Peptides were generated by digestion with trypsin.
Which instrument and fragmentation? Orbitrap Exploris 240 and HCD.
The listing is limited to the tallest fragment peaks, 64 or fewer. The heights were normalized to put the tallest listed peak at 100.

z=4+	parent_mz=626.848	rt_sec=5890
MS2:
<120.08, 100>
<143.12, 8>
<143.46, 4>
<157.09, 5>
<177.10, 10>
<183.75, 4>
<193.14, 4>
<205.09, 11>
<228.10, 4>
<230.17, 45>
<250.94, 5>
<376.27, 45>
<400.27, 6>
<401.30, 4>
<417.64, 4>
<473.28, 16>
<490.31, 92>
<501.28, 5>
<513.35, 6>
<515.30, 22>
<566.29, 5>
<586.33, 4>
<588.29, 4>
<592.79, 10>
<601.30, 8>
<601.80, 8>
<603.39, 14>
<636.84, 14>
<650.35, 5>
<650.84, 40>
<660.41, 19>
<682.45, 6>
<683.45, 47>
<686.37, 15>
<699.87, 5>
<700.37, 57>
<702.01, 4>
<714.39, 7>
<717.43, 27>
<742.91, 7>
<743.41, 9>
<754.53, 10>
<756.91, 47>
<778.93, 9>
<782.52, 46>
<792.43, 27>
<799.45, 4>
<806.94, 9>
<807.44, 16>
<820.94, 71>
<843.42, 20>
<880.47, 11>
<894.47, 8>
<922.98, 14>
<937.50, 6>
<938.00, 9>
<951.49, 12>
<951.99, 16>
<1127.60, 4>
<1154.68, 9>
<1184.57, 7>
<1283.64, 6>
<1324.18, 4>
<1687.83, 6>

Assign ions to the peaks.
y1 +K(tmt) 376.27
y2 +N 490.31
y3 +L 603.39
y4 +G 660.41
y5 +G 717.43
b2 +(tmt)-LG 400.27
b3 +D 515.30
b4 +A 586.33
b5 +Q 714.39
b6 +E 843.42
b9++ +MRA 601.30
b10++ +V 650.84
b11++ +V 700.37
b12++ +L 756.91
b13++ +A 792.43
b14++ +G 820.94
b15++ +F 894.47
b16++ +G 922.98
b17++ +G 951.49
y2-NH3 473.28
b9-NH3 1184.57
b9-NH3++ 592.79
b10-NH3 1283.64
int(GF-CO) 177.10
int(GF) 205.09
imm. F 120.08
whole tag 230.17
b9++ isotope 601.80
b17++ isotope 951.99

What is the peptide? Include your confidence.
(tmt)-LGDAQEMRAVVLAGFGGLNK(tmt) (almost certain, 99%)

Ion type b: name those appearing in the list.
b2, b3, b4, b5, b6, b9, b10, b11, b12, b13, b14, b15, b16 and b17.

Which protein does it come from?
Synaptic vesicle membrane protein VAT-1 homolog-like (Vat1l, Q80TB8), residues 34 to 53.

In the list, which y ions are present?
y1, y2, y3, y4 and y5.

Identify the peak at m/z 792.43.
m/z 792.43 is due to b13++, that is, the first 13 residues (LGDAQEMRAVVLA), charge 2+.